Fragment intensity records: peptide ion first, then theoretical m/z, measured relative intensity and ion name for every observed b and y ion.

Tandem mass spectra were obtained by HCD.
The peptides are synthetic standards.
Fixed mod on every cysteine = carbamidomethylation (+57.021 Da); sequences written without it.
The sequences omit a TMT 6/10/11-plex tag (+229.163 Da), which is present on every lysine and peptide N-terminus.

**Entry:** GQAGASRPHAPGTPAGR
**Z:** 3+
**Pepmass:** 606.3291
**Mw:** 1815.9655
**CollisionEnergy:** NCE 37
• 175.119 — 74 = y1
• 232.140 — 7 = y2
• 287.192 — 19 = b1
• 303.178 — 3 = y3
• 400.230 — 28 = y4
• 415.250 — 29 = b2
• 429.243 — 17 = b7++
• 480.754 — 7 = y10++
• 486.287 — 12 = b3
• 501.278 — 7 = y5
• 543.309 — 32 = b4
• 546.299 — 23 = b9++
• 558.299 — 10 = y6
• 581.818 — 25 = b10++
• 614.346 — 32 = b5
• 655.352 — 100 = y7
• 658.855 — 11 = b12++
• 666.350 — 13 = y14++
• 701.378 — 23 = b6
• 701.869 — 10 = y15++
• 709.379 — 19 = b13++
• 726.389 — 43 = y8
• 793.423 — 7 = b15++
• 821.934 — 17 = b16++
• 863.448 — 10 = y9
• 960.501 — 60 = y10
//

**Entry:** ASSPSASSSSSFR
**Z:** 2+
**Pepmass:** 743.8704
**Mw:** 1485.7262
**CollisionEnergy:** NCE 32
• 175.119 — 45 = y1
• 301.207 — 57 = b1
• 322.187 — 6 = y2
• 388.239 — 37 = b2
• 409.219 — 12 = y3
• 475.271 — 72 = b3
• 496.251 — 9 = y4
• 583.283 — 5 = y5
• 659.356 — 19 = b5
• 670.315 — 9 = y6
• 730.393 — 21 = b6
• 757.348 — 12 = y7
• 817.425 — 16 = b7
• 828.385 — 8 = y8
• 904.457 — 15 = b8
• 915.417 — 8 = y9
• 991.489 — 13 = b9
• 1012.469 — 100 = y10
• 1078.521 — 19 = b10
• 1099.501 — 35 = y11
• 1165.553 — 18 = b11
• 1186.533 — 69 = y12
• 1312.622 — 24 = b12
//

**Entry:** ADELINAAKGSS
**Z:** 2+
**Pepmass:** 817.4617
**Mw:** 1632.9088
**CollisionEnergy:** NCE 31
• 301.207 — 43 = b1
• 416.234 — 100 = b2
• 545.277 — 71 = b3
• 607.361 — 29 = y4
• 658.361 — 71 = b4
• 678.398 — 43 = y5
• 692.914 — 100 = b9++
• 721.424 — 29 = b10++
• 749.435 — 29 = y6
• 764.940 — 57 = b11++
• 771.445 — 57 = b5
• 863.478 — 57 = y7
• 885.488 — 29 = b6
• 956.525 — 14 = b7
• 976.562 — 29 = y8
• 1089.646 — 14 = y9
• 1218.689 — 29 = y10
//

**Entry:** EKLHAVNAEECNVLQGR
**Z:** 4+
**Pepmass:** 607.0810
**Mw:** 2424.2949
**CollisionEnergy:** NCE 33
• 175.119 — 9 = y1
• 232.140 — 21 = y2
• 237.145 — 1 = y4++
• 322.876 — 30 = b4+++
• 346.555 — 25 = b5+++
• 358.739 — 2 = b2++
• 359.213 — 1 = b1
• 360.199 — 35 = y3
• 379.578 — 10 = b6+++
• 415.281 — 17 = b3++
• 417.592 — 70 = b7+++
• 441.271 — 44 = b8+++
• 473.283 — 100 = y4
• 483.810 — 60 = b4++
• 519.329 — 64 = b5++
• 527.300 — 21 = b10+++
• 568.863 — 48 = b6++
• 572.352 — 31 = y5
• 580.643 — 5 = b11+++
• 618.658 — 4 = b12+++
• 625.885 — 68 = b7++
• 651.680 — 5 = b13+++
• 661.403 — 43 = b8++
• 686.394 — 38 = y6
• 725.925 — 58 = b9++
• 790.446 — 48 = b10++
• 829.555 — 3 = b3
• 846.425 — 29 = y7
• 870.461 — 8 = b11++
• 927.483 — 22 = b12++
• 975.468 — 20 = y8
• 1104.510 — 6 = y9
• 1175.547 — 2 = y10
• 1289.590 — 3 = y11
//

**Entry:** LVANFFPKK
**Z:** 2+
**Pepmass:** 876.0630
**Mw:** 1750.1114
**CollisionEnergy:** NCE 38
• 343.254 — 81 = b1
• 376.276 — 45 = y1
• 442.323 — 53 = b2
• 489.331 — 5 = y4++
• 513.360 — 32 = b3
• 562.865 — 4 = y5++
• 619.887 — 3 = y6++
• 627.403 — 43 = b4
• 688.429 — 4 = b8++
• 704.939 — 9 = y8++
• 733.534 — 5 = y2
• 774.471 — 30 = b5
• 830.586 — 100 = y3
• 921.540 — 29 = b6
• 977.655 — 26 = y4
• 1124.723 — 14 = y5
• 1238.766 — 15 = y6
• 1309.803 — 18 = y7
• 1408.872 — 14 = y8
//

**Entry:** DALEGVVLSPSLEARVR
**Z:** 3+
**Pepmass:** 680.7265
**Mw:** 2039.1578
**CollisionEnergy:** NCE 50
• 175.119 — 27 = y1
• 251.166 — 7 = y4++
• 274.187 — 6 = y2
• 345.197 — 48 = b1
• 372.230 — 1 = y6++
• 416.234 — 58 = b2
• 430.288 — 3 = y3
• 464.272 — 4 = y8++
• 501.326 — 18 = y4
• 507.788 — 1 = y9++
• 529.318 — 45 = b3
• 630.368 — 10 = y5
• 658.361 — 39 = b4
• 715.382 — 100 = b5
• 743.452 — 1 = y6
• 814.451 — 28 = b6
• 830.484 — 1 = y7
• 913.519 — 5 = b7
• 927.537 — 3 = y8
//